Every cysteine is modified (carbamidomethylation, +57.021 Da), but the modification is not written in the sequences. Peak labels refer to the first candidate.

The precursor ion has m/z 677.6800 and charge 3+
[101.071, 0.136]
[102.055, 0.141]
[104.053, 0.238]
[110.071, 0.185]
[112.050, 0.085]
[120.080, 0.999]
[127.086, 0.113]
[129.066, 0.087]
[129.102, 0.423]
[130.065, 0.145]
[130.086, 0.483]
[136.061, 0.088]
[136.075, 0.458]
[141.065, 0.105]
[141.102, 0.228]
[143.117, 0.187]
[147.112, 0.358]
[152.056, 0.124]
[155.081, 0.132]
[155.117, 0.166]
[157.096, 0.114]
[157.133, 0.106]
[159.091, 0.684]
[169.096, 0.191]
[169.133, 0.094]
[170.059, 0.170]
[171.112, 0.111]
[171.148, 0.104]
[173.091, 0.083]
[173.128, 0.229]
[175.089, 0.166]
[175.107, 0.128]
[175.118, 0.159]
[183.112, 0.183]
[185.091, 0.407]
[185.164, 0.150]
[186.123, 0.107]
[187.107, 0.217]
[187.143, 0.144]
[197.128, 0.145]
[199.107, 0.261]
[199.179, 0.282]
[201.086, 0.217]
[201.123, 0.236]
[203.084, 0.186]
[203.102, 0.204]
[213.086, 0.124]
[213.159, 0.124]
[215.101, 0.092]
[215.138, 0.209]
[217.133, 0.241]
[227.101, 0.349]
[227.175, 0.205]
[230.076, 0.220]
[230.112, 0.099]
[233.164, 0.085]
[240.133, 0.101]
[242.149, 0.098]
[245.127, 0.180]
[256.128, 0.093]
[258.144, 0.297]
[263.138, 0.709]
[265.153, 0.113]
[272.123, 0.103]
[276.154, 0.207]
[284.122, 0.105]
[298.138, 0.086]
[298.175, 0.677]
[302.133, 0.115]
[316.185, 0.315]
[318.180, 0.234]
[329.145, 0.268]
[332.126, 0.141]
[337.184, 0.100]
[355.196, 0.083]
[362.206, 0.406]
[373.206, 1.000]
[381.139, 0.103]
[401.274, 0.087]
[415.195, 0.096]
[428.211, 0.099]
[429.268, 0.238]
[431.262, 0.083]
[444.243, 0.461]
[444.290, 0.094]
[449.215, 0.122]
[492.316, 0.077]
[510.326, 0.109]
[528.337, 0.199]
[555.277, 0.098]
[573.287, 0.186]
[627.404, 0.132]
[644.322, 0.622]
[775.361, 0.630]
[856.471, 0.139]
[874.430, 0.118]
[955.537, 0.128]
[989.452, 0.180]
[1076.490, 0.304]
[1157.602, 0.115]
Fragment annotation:
y(1) +K: 147.11
y(2) +E: 276.15
y(3) +P: 373.21
y(3)++: 187.11
y(4) +A: 444.24
y(5) +E: 573.29
y(6) +A: 644.32
y(7) +M: 775.36
y(8) +V: 874.43
y(9) +D: 989.45
y(10) +S: 1076.49
b(2) +TT: 203.10
b(3) +L: 316.19
b(4) +L: 429.27
b(5) +V: 528.34
b(6) +V: 627.40
b(8) +DN: 856.47
b(9) +V: 955.54
b(11) +SD: 1157.60
y(1)-H2O: 129.10
y(1)-NH3: 130.09
y(2)-H2O: 258.14
y(3)-H2O: 355.20
y(5)-H2O: 555.28
b(2)-H2O: 185.09
b(3)-H2O: 298.18
b(5)-H2O: 510.33
a(2): 175.11
a(4): 401.27
internal-AEA: 272.12
internal-VSD-H2O: 284.12
internal-EAP: 298.14
internal-VSD: 302.13
internal-VDN: 329.15
internal-MAE: 332.13
internal-VVDN: 428.21
E immonium: 102.06
M immonium: 104.05
First choice: TTLLVVDNVSDVMAEAPEK - confident, 99%
PTMs: none
Formula: C87H147N21O32S
Theoretical neutral mass: 2030.0242 Da
Error: -3.0 ppm
Matched intensity: 46%
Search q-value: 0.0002
Observed mass: 2030.018 Da

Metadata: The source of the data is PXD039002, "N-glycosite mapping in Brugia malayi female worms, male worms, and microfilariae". The specimen is from Brugia malayi. Sample conditions: material: microfilariae; time: microfilariae; treatment: PNGase F deglycosylation in 18O water; extract: total tryptic peptides (no enrichment). Digestion of the proteins employed trypsin. Tandem mass spectra were obtained on Q Exactive by means of HCD fragmentation.